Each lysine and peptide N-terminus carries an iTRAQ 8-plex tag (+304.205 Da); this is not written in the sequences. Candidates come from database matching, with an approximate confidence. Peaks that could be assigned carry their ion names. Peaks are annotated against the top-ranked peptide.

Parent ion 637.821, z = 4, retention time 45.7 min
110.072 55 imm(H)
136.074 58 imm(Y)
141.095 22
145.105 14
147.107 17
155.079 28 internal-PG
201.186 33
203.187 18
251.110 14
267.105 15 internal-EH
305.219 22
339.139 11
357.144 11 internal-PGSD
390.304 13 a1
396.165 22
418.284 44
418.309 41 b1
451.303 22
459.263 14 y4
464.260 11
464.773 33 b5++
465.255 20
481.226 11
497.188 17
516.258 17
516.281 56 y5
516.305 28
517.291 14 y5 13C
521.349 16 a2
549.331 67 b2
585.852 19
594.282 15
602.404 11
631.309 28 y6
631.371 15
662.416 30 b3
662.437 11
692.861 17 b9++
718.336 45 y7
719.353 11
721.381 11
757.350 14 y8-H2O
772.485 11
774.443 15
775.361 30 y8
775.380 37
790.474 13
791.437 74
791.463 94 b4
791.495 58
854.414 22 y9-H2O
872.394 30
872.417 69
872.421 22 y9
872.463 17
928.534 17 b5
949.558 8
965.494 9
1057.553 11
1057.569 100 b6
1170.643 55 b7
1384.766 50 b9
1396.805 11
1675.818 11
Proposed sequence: LMLEHELVDYEPGSDGGNLR
Est. probability: 99%
Alternative assignments: none
Modifications: only the fixed ones
Chemical formula: C103[13C]7H174N29[15N]O37S
Monoisotopic mass: 2547.2582 Da
Share of listed intensity explained: 54%
Backbone bonds with an ion: 14 of 19
Protein: Threonine--tRNA ligase (thrS, A0A097QUL0)
Protein positions: 211-230
Organism: Thermococcus eurythermalis
Observed mass: 2547.255 Da
Order not fixed by the main ion series: V8-D9, Y10-E11, G17-R20

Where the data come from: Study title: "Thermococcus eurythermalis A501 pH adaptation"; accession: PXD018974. Source species: Thermococcus eurythermalis. Experimental condition: strain: A501; material: cells; medium: Thermococcales rich medium; time: mid-exponential phase; mixed conditions: pH 4, pH 7 (control), pH 9; genome: CP008887-CP008888. The peptides result from digestion with trypsin. The instrument used was TripleTOF 5600.